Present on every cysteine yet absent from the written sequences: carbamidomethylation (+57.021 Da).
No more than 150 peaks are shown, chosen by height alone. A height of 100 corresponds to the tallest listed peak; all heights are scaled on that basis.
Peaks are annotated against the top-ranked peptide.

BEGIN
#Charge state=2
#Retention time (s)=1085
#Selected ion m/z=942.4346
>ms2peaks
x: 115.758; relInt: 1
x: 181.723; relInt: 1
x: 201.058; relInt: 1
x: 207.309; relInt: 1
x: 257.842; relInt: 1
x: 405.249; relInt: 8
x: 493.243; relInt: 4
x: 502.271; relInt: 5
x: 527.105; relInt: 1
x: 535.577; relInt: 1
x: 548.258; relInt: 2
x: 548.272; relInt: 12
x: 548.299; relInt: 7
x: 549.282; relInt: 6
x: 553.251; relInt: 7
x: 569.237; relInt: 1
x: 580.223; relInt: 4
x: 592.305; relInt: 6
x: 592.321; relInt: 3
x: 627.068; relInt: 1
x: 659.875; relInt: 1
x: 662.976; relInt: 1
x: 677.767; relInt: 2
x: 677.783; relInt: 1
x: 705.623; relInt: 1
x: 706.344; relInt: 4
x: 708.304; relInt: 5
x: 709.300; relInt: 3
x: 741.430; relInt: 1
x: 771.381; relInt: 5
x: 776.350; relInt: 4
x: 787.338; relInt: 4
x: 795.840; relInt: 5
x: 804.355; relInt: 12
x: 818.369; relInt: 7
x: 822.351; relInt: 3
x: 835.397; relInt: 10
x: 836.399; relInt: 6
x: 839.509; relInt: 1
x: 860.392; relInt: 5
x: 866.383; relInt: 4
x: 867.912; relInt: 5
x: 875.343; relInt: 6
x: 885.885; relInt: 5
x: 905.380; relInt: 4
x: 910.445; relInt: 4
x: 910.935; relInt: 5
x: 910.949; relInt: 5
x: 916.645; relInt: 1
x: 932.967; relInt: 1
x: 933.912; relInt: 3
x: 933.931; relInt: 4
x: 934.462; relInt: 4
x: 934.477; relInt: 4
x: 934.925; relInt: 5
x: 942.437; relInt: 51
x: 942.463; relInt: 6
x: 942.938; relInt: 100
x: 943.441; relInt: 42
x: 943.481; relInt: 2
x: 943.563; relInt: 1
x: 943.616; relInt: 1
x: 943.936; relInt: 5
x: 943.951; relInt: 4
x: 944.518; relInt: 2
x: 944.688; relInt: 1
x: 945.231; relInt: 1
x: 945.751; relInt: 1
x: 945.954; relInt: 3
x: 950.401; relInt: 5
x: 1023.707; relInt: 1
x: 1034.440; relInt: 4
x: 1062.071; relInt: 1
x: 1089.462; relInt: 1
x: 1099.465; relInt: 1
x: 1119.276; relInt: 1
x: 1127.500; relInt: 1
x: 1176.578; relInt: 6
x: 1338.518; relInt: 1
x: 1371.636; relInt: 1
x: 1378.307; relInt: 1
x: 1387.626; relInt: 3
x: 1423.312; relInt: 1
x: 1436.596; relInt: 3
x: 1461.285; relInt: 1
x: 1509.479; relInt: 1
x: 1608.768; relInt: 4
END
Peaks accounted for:
ion	m/z
y4	493.243
b5	548.272
y5	592.305
y6	706.344
b6	708.304
y14-NH3^2	795.840
y14^2	804.355
y7-NH3	818.369
b7	822.351
y7	835.397
y7 13C	836.399
y15^2	885.885
precursor-NH3^2	933.912
y8	934.462
precursor^2	942.437
precursor^2 13C	942.938
precursor^2 13C2	943.441
b8	950.401
y10	1176.578
y12-CH4SO	1387.626
Potential peptides:
1) LYGVDCNQVENVM[+15.9949]QAK	secure, 99%
Modifications: oxidation on M13
Elemental formula: C78H126N22O28S2
Theoretical neutral mass: 1882.8553 Da
Cleavages seen: 10 of 15
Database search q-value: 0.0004
From protein: Family 17 glucosidase (DAPK24_045580, A0AAV5R9C2)
Organism: Pichia kluyveri
Observed mass: 1882.855 Da

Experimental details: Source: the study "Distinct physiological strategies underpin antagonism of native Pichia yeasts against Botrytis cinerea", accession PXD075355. Species in the dataset: Pichia kudriavzevii and Pichia kluyveri. Recorded for this sample: material: cells from culture; treatment: mono-culture. Digestion enzyme: trypsin. MS/MS acquired on timsTOF Pro.